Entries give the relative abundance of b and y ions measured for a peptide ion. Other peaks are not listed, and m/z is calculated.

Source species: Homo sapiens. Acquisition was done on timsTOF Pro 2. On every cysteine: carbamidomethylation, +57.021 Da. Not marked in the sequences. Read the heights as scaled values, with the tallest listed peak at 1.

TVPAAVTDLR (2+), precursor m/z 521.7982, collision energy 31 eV
288.203=1.000 = y(2)|440.250=0.282 = b(5)|504.278=0.511 = y(4)|603.346=0.168 = y(5)|674.383=0.702 = y(6)|745.420=0.321 = y(7)|842.473=0.618 = y(8)

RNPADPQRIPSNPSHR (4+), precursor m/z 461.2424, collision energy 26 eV
248.635=0.319 = y(4) 2+|271.151=0.858 = b(2)|305.656=0.451 = y(5) 2+|312.178=0.398 = y(2)|368.204=0.195 = b(3)|390.193=0.345 = b(7) 2+|399.210=0.602 = y(3)|439.241=0.097 = b(4)|
454.241=0.319 = y(8) 2+|468.244=0.327 = b(8) 2+|496.263=0.938 = y(4)|524.786=0.469 = b(9) 2+|532.291=0.451 = y(9) 2+|554.268=1.000 = b(5)|596.321=0.274 = y(10) 2+|610.306=0.283 = y(5)|
616.828=0.717 = b(11) 2+|644.847=0.460 = y(11) 2+|673.850=0.442 = b(12) 2+|794.390=0.097 = y(7)

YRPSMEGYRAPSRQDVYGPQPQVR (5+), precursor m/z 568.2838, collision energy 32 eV
250.153=0.426 = y(4) 2+|274.187=0.420 = y(2)|402.246=0.420 = y(3)|499.299=1.000 = y(4)|504.257=0.068 = b(4)|570.766=0.068 = b(9) 2+|627.357=0.167 = y(5)|635.297=0.068 = b(5)|
764.340=0.062 = b(6)|821.361=0.222 = b(7)|897.921=0.210 = b(15) 2+

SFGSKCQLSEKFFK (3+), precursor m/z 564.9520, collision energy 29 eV
292.129=0.875 = b(3)|294.181=0.172 = y(2)|393.213=0.203 = y(6) 2+|441.250=0.859 = y(3)|507.256=1.000 = b(5)|569.345=0.734 = y(4)|593.800=0.406 = y(9) 2+|657.847=0.797 = y(10) 2+|
667.287=0.344 = b(6)|698.387=0.562 = y(5)|729.874=0.984 = y(12) 2+|785.419=0.547 = y(6)|795.345=0.156 = b(7)|803.408=0.672 = y(13) 2+|898.503=0.906 = y(7)|908.429=0.156 = b(8)|
995.461=0.344 = b(9)|1026.562=0.156 = y(8)|1124.504=0.156 = b(10)|1186.593=0.562 = y(9)

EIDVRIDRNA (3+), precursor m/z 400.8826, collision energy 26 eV
360.199=0.338 = y(3)|372.709=0.164 = y(6) 2+|422.243=1.000 = y(7) 2+|475.226=0.106 = y(4)|479.757=0.686 = y(8) 2+|536.299=0.174 = y(9) 2+|588.310=0.406 = y(5)

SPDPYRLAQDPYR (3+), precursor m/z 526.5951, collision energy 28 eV
300.119=0.417 = b(3)|339.664=0.456 = y(5) 2+|435.235=1.000 = y(3)|550.262=0.214 = y(4)|572.275=0.281 = b(10) 2+|591.307=0.437 = y(9) 2+|639.833=0.466 = y(10) 2+|678.321=0.243 = y(5)|
697.347=0.592 = y(11) 2+|745.873=0.340 = y(12) 2+|749.358=0.194 = y(6)|862.442=0.223 = y(7)

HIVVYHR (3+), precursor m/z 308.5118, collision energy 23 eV
251.150=0.151 = b(2)|312.178=1.000 = y(2)|350.219=0.151 = b(3)|475.241=0.545 = y(3)|574.310=0.151 = y(4)|673.378=0.500 = y(5)

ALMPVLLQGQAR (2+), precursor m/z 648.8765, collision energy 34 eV
316.169=0.090 = b(3)|374.215=0.256 = y(3)|431.236=0.263 = y(4)|512.290=0.646 = b(5)|559.295=0.639 = y(5)|625.374=0.188 = b(6)|672.379=1.000 = y(6)|738.458=0.308 = b(7)|
785.463=0.353 = y(7)|884.531=0.150 = y(8)|981.584=0.526 = y(9)|1112.625=0.316 = y(10)

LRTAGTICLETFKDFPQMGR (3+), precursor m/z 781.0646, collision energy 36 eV
270.192=0.200 = b(2)|357.219=0.360 = b(7) 2+|489.745=0.520 = y(8) 2+|493.776=0.613 = b(9) 2+|588.292=1.000 = y(5)|600.346=0.293 = b(6)|608.821=0.693 = b(11) 2+|613.803=0.333 = y(10) 2+|
678.324=0.147 = y(11) 2+|713.430=0.200 = b(7)|735.361=0.560 = y(6)|803.917=0.653 = b(14) 2+|814.882=0.427 = y(13) 2+|850.388=0.626 = y(7)|873.461=0.133 = b(8)|877.451=0.360 = b(15) 2+|
978.483=0.667 = y(8)|1115.588=0.147 = b(10)|1125.551=0.280 = y(9)|1226.599=0.133 = y(10)|1355.641=0.547 = y(11)